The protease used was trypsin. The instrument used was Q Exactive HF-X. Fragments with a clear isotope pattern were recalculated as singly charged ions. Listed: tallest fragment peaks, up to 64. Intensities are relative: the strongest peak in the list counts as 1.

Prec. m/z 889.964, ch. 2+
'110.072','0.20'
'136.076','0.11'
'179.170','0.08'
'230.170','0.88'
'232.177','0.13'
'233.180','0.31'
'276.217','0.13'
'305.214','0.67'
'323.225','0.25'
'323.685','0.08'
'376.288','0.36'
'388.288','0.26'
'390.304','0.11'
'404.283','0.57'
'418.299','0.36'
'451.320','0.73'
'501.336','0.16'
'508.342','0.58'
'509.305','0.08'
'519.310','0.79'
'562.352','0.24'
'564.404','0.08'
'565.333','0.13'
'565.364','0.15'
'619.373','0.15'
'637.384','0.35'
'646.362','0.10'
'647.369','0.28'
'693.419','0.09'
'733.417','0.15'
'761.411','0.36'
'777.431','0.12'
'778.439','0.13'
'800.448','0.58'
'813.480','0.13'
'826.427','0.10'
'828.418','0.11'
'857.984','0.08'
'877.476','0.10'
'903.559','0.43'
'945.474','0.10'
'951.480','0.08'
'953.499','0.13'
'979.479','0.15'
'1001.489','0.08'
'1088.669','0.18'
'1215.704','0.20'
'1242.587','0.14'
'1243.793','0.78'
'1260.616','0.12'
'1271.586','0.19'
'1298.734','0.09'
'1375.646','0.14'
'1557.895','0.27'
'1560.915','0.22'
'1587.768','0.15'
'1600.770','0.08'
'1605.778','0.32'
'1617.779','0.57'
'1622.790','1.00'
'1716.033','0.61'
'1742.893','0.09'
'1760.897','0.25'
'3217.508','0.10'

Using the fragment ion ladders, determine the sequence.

Precursor m/z = 889.964, charge = 2+, neutral mass = 1777.913 Da.

The y series is read from the C-terminus and starts from water plus a proton (19.018):
y1 451.320: +432.302 = K(+304.21)
y2 508.342: +57.022 = G
y3 637.384: +129.042 = E
y4 800.448: +163.064 = Y
y? 1260.616: +460.168 = a gap, left open
y? 1375.646: +115.030 = D
Going from the last y ion to the whole peptide (MH+): 403.27 = V with the terminal +304.21

b series, read from the N-terminus, beginning at a proton (1.007):
b1 404.283: +403.276 = V with the terminal +304.21
b2 519.310: +115.027 = D
b3 647.369: +128.059 = Q
b4 761.411: +114.042 = N
b? 979.479: +218.068 = perhaps A + M(+15.99), or M + S (order unknown)
b? 1271.586: +292.107 = perhaps E + Y (order unknown)
Last b ion to whole peptide (MH+, less water): 489.32 = perhaps G + K(+304.21) (order unknown)

That gives (+304.21)-VDQN<gap 218.068>YEGK(+304.21); these steps do not settle the rest.

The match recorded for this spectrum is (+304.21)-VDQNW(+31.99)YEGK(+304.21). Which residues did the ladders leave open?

The gap of 218.068 is W(+31.99), calculated 218.069.
Whole peptide: calculated 1777.913 Da, measured 1777.913.

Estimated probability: 0.90
Assigned peaks: 519.310 b(2), 451.320 y(1), 305.214 cleaved tag, 800.448 y(4), 508.342 y(2), 404.283 b(1), 761.411 b(4), 376.288 a(1), 637.384 y(3), 647.369 b(3), 1271.586 b(7), 619.373 a(3), 979.479 b(5), 733.417 a(4), 1375.646 y(8), 1260.616 y(7), 136.076 immonium Y, 1001.489 y(5)-NH3, 951.480 a(5)